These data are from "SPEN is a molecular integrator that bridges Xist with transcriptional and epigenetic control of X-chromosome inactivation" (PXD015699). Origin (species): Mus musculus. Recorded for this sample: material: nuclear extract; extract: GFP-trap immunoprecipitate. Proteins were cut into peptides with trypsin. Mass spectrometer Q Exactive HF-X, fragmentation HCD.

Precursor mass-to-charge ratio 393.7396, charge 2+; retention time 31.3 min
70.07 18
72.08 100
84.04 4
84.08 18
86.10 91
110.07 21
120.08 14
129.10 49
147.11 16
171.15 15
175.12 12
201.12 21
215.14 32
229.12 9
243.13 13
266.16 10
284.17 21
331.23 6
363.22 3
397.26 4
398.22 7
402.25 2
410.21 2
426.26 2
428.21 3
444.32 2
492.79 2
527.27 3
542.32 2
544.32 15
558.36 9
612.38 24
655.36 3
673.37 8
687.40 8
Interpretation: VENLALK, probability 99%
Molecular formula: C35H63N9O11
Theoretical neutral mass: 785.4647 Da
Precursor error: -0.1 ppm
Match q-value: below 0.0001
Protein match: Transcription initiation factor TFIID subunit 7 (Taf7, Q9R1C0)
Neutral mass: 785.465 Da
Peak assignments: 147.11 = y1+, 331.23 = y3+, 444.32 = y4+, 558.36 = y5+, 687.40 = y6+, 229.12 = b2+, 129.10 = y1-H2O+, 201.12 = a2+, 428.21 = int(ENLA), 72.08 = immonium V, 84.04 = immonium E-H2O, 84.08 = immonium K-NH3, 86.10 = immonium L/I